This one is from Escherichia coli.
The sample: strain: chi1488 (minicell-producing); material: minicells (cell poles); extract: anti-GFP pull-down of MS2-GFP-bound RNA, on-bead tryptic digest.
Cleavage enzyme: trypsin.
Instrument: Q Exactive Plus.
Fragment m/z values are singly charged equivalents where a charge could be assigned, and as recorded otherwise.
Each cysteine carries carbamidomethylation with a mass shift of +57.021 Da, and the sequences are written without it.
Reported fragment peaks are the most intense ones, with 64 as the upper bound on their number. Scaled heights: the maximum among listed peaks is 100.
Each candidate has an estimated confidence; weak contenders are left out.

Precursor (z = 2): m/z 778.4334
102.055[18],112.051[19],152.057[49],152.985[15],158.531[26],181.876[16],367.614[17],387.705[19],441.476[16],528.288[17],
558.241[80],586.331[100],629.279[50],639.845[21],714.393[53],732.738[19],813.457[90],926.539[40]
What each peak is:
  528.29 y5
First choice: TLAGPLNFTLPAGQR
Confidence in the match: weak
Not ruled out: none
Neutral mass: 1554.852 Da